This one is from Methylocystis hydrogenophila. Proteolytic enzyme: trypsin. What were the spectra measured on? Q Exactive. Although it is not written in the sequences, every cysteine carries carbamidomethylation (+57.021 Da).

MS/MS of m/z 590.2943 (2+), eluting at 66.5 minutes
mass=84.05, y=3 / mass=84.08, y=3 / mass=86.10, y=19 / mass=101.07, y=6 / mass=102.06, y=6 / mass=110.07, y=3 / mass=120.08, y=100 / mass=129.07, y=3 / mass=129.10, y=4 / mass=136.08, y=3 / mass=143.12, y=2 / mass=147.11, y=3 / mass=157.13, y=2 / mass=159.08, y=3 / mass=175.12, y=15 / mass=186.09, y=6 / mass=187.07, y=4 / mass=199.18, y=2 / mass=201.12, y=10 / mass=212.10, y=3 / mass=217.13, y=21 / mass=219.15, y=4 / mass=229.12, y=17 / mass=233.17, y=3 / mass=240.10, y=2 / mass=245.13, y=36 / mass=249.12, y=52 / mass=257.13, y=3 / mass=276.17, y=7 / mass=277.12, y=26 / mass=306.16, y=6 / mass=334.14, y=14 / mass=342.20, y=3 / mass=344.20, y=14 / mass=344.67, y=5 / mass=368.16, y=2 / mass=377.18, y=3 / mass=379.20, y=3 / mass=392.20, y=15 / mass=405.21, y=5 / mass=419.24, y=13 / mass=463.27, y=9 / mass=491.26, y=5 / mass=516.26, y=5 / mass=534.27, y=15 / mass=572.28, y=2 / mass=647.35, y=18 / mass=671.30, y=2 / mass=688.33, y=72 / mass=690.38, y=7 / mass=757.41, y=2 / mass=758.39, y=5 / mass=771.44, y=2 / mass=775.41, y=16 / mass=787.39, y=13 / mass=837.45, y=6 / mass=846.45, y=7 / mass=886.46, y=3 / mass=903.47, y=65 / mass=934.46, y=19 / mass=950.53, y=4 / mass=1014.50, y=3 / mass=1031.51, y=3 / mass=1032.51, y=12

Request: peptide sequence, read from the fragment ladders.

Taking the precursor at m/z 590.2943 with its charge of 2+, we get a neutral mass of 1178.574 Da.

The y-ion series, read from the C-terminus, with a start of 19.018 (water plus a proton):
y1 175.12: +156.10 = R
y2 306.16: +131.04 = M
y3 419.24: +113.08 = L/I
y4 534.27: +115.03 = D
y5 647.35: +113.08 = L/I
y6 775.41: +128.06 = Q
y7 846.45: +71.04 = A
y8 903.47: +57.02 = G
y9 1032.51: +129.04 = E
Delta mass, final y ion to intact peptide (MH+): 147.07 = F

Take a proton (1.007) as the start and read the b series from the N-terminus:
b2 277.12: +276.11 = perhaps E + F (order unknown)
b3 334.14: +57.02 = G

Peptide matched to the spectrum: FEGAQLDIMR, computed mass 1178.575 Da. Caveat: nothing in these steps tells L from I.

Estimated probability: 99%
Annotated peaks:
84.05  immonium E-H2O
86.10  immonium L/I
101.07  immonium Q
102.06  immonium E
120.08  immonium F
129.07  GA internal
159.08  EG-CO internal
175.12  y1
187.07  EG internal
201.12  LD-CO internal
229.12  LD internal
249.12  a2
257.13  GAQ internal
277.12  b2
306.16  y2
334.14  b3
342.20  LDI internal
379.20  y6-H2O²⁺
419.24  y3
516.26  y4-H2O
534.27  y4
647.35  y5
757.41  y6-H2O
758.39  y6-NH3
775.41  y6
846.45  y7
903.47  y8
1014.50  y9-H2O
1032.51  y9
Likely co-fragmented peptide: FPFVPADETR (2+), giving b2 245.13, y2 276.17, b3 392.20, y3 405.21, b4 491.26, y6 688.33, y7 787.39, y8 934.46, y9 1031.51